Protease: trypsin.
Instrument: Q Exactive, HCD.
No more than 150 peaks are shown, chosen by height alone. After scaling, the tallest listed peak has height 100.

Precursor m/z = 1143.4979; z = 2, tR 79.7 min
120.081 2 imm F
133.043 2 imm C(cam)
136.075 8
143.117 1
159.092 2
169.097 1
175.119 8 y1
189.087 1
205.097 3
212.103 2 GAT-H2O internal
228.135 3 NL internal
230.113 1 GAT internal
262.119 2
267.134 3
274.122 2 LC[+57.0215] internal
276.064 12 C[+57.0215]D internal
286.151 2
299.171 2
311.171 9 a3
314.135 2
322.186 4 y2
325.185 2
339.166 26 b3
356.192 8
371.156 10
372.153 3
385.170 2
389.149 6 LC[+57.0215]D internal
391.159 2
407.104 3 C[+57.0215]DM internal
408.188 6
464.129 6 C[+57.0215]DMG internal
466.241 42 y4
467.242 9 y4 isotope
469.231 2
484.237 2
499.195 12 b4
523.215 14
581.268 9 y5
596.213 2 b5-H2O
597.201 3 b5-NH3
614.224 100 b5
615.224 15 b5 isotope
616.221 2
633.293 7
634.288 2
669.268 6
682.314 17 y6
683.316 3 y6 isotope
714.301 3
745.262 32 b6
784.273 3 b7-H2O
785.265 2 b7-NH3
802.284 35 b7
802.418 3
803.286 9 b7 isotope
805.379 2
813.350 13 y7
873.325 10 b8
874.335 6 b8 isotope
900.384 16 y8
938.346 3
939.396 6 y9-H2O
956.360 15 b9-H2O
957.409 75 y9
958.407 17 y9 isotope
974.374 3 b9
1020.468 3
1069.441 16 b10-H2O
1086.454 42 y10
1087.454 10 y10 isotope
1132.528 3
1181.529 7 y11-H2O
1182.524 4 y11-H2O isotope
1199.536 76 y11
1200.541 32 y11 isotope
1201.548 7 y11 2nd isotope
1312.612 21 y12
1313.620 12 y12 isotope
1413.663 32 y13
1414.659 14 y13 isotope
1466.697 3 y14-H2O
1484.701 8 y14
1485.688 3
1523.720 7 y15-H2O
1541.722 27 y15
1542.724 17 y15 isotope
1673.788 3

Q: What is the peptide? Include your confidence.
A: [-17.0265]-QNLC[+57.0215]DMGATILEGSMTDGSFR
Conf.: 0.99
Close rivals: none in contention

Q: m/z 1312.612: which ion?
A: The ion at m/z 1312.612 is y12, corresponding to the last 12 residues (ILEGSMTDGSFR), charge 1+.